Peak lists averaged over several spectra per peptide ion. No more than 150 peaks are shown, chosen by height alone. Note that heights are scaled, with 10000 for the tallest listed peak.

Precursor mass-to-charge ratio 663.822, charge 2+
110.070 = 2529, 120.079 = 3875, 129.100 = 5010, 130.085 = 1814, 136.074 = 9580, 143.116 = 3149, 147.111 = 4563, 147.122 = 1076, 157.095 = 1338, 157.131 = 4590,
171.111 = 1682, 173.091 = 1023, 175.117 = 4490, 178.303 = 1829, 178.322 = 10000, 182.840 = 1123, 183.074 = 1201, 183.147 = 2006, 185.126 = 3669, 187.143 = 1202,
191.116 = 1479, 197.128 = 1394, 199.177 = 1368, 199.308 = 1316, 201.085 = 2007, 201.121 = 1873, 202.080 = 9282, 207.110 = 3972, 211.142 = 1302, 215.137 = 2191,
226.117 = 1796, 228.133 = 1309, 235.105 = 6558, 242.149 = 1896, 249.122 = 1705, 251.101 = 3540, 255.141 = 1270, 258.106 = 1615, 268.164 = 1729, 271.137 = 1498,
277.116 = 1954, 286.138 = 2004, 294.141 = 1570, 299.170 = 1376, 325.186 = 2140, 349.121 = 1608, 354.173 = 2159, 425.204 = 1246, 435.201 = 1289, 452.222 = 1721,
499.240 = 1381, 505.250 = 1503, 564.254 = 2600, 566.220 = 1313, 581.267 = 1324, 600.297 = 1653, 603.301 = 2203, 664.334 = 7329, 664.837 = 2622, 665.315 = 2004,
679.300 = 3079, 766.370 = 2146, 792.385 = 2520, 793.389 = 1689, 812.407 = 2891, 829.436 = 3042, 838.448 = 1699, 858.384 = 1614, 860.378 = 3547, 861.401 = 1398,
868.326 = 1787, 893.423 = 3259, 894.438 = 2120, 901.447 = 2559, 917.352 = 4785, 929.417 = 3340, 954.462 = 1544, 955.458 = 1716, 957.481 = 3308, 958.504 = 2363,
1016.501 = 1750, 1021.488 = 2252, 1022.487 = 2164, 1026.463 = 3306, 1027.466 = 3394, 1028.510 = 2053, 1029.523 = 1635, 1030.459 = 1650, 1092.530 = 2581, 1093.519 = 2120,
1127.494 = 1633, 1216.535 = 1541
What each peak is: [(175.117, "y1 +R"), (566.220, "y4 +EM(+15.99)D"), (679.300, "y5 +I"), (792.385, "y6 +L"), (893.423, "y7 +T"), (1021.488, "y9 +GA"), (1092.530, "y10 +A"), (235.105, "b2 +YA"), (829.436, "y7-CH4SO"), (957.481, "y9-CH4SO"), (207.110, "a2"), (136.074, "immonium Y"), (793.389, "y6 iso1"), (894.438, "y7 iso1"), (1022.487, "y9 iso1"), (1093.519, "y10 iso1")]
Assignment: YAAGATLIEM(+15.99)DR (99%)
Modifications: oxidation on M10
Molecular formula: C56H91N15O20S
Theoretical neutral mass: 1325.6286 Da
Source protein: Ribosomal RNA small subunit methyltransferase D (rsmD, P0ADX9)
Residues: 74-85

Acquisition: Origin (species): Escherichia coli. MS/MS fragmentation: HCD.